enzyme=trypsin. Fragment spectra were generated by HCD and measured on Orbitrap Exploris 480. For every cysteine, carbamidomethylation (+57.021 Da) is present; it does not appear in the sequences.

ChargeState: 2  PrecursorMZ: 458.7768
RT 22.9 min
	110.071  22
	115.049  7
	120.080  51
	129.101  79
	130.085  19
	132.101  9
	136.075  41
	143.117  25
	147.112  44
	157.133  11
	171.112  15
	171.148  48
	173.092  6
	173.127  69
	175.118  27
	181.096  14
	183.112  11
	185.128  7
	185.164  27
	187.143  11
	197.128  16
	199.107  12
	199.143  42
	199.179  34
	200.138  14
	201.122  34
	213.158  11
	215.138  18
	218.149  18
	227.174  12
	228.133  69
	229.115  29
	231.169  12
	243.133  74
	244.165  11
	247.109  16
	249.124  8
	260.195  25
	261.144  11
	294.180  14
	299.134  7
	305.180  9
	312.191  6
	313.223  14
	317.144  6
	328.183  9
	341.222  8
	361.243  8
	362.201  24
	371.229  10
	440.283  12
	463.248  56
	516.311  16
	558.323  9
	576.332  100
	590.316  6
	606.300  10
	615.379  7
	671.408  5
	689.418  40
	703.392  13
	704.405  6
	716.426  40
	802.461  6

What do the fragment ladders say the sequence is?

Converting the precursor at m/z 458.7768 (2+) to neutral mass gives 915.539 Da.

In the y series, reading runs from the C-terminus and begins at water plus a proton (19.018):
y1 147.112: +128.094 = K
y2 218.149: +71.037 = A
y3 305.180: +87.031 = S
y4 362.201: +57.021 = G
y5 463.248: +101.047 = T
y6 576.332: +113.084 = L/I
y7 689.418: +113.086 = L/I
Interval from the last y ion to the full peptide (MH+): 227.13 = a gap, perhaps A + R, or L/I + N, or Q + V

Take a proton (1.007) as the start and read the b series from the N-terminus:
b ion 115.049: +114.042 = a gap consistent with N, or G + G
b ion 228.133: +113.084 = L/I

Reading, N- to C-terminus: [114.042 Da]LLLTGSAK (unresolved stretches are given as masses). Mass does not tell L from I, so L stands for either.

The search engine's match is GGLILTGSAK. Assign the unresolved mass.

114.042: GG, 114.043 by calculation
The whole peptide comes to 915.539 Da, against 915.539 measured.

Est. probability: 99%
Fragment matches:
y1: 147.112
y2: 218.149
y3: 305.180
y4: 362.201
y5: 463.248
y6: 576.332
y7: 689.418
b2: 115.049
b3: 228.133
y1-H2O: 129.101
y1-NH3: 130.085
y2-NH3: 201.122
y6-H2O: 558.323
y7-H2O: 671.408
a3: 200.138
TGSA internal: 317.144